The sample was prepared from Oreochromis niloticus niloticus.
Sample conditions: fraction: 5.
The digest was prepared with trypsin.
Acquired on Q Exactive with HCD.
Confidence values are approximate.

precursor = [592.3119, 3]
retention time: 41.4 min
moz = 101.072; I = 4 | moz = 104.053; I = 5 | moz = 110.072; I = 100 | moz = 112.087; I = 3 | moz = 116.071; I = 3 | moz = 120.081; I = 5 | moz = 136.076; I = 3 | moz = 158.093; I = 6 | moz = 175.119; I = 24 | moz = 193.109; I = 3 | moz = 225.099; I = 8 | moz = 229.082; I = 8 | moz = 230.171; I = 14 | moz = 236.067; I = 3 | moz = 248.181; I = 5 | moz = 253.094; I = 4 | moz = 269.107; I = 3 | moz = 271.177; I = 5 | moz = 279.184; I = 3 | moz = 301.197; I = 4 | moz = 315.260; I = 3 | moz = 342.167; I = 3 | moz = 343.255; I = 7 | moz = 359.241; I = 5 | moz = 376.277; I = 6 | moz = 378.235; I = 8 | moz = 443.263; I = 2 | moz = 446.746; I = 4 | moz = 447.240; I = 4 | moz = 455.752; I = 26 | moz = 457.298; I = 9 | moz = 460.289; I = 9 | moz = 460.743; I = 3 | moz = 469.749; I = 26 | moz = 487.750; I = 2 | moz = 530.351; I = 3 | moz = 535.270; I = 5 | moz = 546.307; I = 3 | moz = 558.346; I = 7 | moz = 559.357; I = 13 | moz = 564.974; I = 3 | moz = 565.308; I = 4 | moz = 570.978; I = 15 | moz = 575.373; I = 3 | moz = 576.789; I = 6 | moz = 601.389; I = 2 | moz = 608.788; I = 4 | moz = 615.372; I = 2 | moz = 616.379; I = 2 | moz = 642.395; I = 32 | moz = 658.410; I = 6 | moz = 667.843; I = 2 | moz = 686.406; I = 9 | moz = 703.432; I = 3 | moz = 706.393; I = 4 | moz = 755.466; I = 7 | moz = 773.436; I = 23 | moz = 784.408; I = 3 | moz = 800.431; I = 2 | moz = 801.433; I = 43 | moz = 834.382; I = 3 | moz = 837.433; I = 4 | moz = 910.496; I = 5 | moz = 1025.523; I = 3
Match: (tmt)-LNTQDHMM(ox)VTALR
Confidence: 0.99
Also possible: none close
Elemental formula: C71[13C]4H128N21[15N]O23S2
Calculated mass: 1773.9069 Da
Intensity explained: 81%
Backbone bonds with an ion: 11 of 12
Source protein: Myeloid-specific peroxidase (mpx, I3J6I9)
Precursor neutral mass: 1773.914 Da
Fragment matches:
ion	m/z
immonium H	110.072
b(5)	801.433
y(6)-CH4SO	642.395
b(6)++	469.749
y(8)-CH4SO++	455.752
y(1)	175.119
a(5)	773.436
parent-CH4SO+++	570.978
whole tag	230.171
y(5)	559.357
y(4)	460.289
b(4)	686.406
b(2)	457.298
int. DH-CO	225.099
b(1)	343.255
b(3)	558.346
a(4)	658.410
y(1)-NH3	158.093
b(7)++	535.270
y(8)-CH4SO	910.496
immonium M	104.053
y(3)	359.241
y(2)-NH3	271.177
y(6)	706.393
b(8)++	608.788
y(7)	837.433
immonium Q	101.072
int. DH	253.094
a(1)	315.260
b(5)-NH3	784.408
a(3)	530.351
b(6)-H2O++	460.743
y(9)-CH4SO	1025.523
immonium R-NH3	112.087
int. HM	269.107
y(4)-NH3	443.263
y(8)++	487.750